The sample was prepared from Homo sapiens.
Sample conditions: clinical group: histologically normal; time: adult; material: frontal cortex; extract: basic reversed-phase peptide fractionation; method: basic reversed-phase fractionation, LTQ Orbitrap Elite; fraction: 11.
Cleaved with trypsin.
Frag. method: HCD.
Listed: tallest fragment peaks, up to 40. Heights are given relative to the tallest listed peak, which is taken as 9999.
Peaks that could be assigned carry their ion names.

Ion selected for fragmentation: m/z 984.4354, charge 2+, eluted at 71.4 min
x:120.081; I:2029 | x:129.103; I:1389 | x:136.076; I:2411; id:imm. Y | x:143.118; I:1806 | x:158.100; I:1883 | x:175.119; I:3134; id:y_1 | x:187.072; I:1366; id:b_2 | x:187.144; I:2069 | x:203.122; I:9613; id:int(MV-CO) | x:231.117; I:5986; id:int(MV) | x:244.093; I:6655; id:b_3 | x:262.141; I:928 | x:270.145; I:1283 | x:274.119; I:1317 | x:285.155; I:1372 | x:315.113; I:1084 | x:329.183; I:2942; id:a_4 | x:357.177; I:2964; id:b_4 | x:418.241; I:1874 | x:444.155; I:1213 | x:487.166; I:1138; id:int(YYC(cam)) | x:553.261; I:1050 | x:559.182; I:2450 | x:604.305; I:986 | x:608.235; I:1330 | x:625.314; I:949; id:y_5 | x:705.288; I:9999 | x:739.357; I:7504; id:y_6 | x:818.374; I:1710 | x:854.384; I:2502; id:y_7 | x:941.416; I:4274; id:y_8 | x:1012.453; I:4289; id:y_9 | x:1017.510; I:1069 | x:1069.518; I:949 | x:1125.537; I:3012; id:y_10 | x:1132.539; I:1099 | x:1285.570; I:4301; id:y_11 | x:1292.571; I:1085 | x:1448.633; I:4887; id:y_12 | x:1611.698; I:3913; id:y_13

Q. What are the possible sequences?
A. DAGIYYC(cam)LASN(deam)NYGMVR 95%

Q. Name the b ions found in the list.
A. b2, b3 and b4.

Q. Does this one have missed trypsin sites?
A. Missed cleavages: none.

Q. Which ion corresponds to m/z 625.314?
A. That peak, m/z 625.314, is y_5: the last 5 residues (YGMVR), charge 1+.

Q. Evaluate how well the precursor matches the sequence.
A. The error is +0.5 ppm, given a calculated m/z of 984.4349.